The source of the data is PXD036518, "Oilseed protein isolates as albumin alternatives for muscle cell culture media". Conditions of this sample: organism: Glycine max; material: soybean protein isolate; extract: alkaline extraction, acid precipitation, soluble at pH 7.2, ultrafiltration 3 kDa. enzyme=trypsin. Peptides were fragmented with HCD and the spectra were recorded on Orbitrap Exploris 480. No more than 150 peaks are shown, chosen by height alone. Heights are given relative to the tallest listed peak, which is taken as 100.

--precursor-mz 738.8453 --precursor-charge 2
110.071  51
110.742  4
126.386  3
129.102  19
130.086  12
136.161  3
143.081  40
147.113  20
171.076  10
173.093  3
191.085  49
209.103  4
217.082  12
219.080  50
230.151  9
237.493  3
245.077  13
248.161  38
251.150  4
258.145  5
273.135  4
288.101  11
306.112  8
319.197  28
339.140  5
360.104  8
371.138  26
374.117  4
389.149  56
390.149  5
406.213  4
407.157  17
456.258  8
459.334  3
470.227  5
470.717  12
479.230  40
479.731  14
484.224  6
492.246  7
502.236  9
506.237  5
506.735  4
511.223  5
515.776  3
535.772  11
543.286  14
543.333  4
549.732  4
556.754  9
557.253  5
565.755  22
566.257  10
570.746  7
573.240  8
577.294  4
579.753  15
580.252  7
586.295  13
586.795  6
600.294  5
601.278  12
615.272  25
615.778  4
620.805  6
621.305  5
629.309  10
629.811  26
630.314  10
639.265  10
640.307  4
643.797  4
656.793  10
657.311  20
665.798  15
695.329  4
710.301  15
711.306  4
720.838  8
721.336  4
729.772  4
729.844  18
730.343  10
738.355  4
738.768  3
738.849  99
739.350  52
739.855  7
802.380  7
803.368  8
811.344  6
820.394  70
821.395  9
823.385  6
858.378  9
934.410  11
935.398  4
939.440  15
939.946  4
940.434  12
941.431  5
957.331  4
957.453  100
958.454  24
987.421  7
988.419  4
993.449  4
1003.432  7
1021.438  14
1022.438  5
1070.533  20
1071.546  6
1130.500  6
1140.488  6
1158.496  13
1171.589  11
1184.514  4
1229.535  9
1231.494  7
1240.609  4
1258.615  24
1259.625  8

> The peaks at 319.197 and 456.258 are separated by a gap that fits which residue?
The interval measures 137.061 and matches histidine (H), residue mass 137.059.

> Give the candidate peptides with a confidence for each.
SMSTIHYNSHATK
Confidence: confident

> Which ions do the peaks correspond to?
147.113 y1
248.161 y2
319.197 y3
456.258 y4
543.286 y5
820.394 y7
957.453 y8
479.230 y8^2
1070.533 y9
535.772 y9^2
1171.589 y10
586.295 y10^2
1258.615 y11
629.811 y11^2
695.329 y12^2
219.080 b2
306.112 b3
407.157 b4
934.410 b8
1021.438 b9
511.223 b9^2
1158.496 b10
579.753 b10^2
1229.535 b11
615.272 b11^2
665.798 b12^2
129.102 y1-18
130.086 y1-17
230.151 y2-18
640.307 y6-17
802.380 y7-18
803.368 y7-17
939.440 y8-18
470.227 y8-18^2
470.717 y8-17^2
577.294 y10-18^2
1240.609 y11-18
620.805 y11-18^2
288.101 b3-18
389.149 b4-18
502.236 b5-18
1003.432 b9-18
1140.488 b10-18
570.746 b10-18^2
656.793 b12-18^2
191.085 a2
993.449 a9
1130.500 a10
729.844 parent-18^2
738.849 parent^2
173.093 internal AT
209.103 internal HA
251.150 internal IH
339.140 internal NSH
110.071 Imm-H
390.149 b4-18 M+1
479.731 y8^2 M+1
580.252 b10^2 M+1
586.795 y10^2 M+1
615.778 b11^2 M+1
621.305 y11-18^2 M+1
630.314 y11^2 M+1
730.343 parent-18^2 M+1
739.350 parent^2 M+1
739.855 parent^2 M+2
821.395 y7 M+1
958.454 y8 M+1
1022.438 b9 M+1
1259.625 y11 M+1

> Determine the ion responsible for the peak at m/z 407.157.
m/z 407.157 = b4; the first 4 residues (SMST), charge 1+.